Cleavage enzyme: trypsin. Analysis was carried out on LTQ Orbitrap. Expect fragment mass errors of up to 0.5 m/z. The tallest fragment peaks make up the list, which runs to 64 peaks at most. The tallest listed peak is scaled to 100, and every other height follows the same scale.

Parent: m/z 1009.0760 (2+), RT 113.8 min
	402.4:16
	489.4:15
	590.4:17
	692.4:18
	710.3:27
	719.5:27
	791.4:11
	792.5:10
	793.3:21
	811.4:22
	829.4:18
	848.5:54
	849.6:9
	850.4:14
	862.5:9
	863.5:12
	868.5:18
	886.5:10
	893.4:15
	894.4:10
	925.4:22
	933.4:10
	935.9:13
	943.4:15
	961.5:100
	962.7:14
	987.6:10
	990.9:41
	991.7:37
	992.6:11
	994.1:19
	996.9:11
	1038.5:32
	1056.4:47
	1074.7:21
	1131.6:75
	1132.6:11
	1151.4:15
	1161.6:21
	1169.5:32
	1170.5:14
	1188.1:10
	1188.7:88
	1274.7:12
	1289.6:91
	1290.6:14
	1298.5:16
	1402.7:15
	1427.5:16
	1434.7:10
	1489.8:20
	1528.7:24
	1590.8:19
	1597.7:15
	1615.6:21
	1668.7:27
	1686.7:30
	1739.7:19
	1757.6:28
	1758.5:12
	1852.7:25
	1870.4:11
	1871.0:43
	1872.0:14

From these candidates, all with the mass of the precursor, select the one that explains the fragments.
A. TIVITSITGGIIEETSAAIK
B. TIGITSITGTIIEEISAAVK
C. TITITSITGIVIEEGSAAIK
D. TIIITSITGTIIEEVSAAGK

A fits best. b and y ions matched in the spectrum: 25 for A, 1 for B, 7 for C and 1 for D.

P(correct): 99%
Peak labels: [(402.4, "y4"), (489.4, "y5"), (590.4, "y6"), (719.5, "y7"), (848.5, "y8"), (961.5, "y9"), (1074.7, "y10"), (1131.6, "y11"), (1188.7, "y12"), (1289.6, "y13"), (1402.7, "y14"), (1489.8, "y15"), (1590.8, "y16"), (829.4, "b8"), (886.5, "b9"), (1056.4, "b11"), (1169.5, "b12"), (1528.7, "b15"), (1686.7, "b17"), (1871.0, "b19"), (710.3, "b7-H2O"), (811.4, "b8-H2O"), (868.5, "b9-H2O"), (925.4, "b10-H2O"), (1038.5, "b11-H2O"), (1668.7, "b17-H2O"), (943.4, "b10 or y9-H2O"), (849.6, "y8 isotope"), (962.7, "y9 isotope"), (1132.6, "y11 isotope"), (1170.5, "b12 isotope"), (1290.6, "y13 isotope"), (1872.0, "b19 isotope")]